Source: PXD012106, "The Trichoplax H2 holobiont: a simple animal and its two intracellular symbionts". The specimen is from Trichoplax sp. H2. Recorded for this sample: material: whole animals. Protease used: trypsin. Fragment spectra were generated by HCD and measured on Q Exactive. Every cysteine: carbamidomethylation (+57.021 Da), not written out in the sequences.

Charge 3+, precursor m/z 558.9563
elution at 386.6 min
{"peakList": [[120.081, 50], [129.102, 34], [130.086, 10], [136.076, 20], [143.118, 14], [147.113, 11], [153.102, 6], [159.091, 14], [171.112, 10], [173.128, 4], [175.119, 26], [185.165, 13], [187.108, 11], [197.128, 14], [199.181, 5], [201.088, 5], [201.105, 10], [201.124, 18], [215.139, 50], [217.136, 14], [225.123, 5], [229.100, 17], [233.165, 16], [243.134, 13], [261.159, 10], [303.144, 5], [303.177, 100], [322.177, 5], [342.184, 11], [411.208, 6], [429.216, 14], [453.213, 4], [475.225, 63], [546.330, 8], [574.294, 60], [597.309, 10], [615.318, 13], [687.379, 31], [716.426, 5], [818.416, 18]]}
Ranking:
* ELPMLSSVMLVGDQR (confidence 0.99)
Modified residues: none
Molecular formula: C71H123N19O23S2
Monoisotopic mass: 1673.8481 Da
Error: -0.6 ppm
Intensity explained: 63%
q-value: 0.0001
Protein: long-chain-fatty-acid--CoA ligase (TRIADDRAFT_49993, B3RRR3)
Neutral mass: 1673.847 Da
Identified fragments:
y1	175.12
y2	303.18
y4	475.23
y5	574.29
y6	687.38
y7	818.42
b2	243.13
b2-H2O	225.12
b3-H2O	322.18
b4-H2O	453.21
a2	215.14
int LS-CO	173.13
int SV	187.11
int PM-CO	201.11
int LS	201.12
int PM	229.10
int LPM	342.18
int PMLS	429.22
int PMLSSV	615.32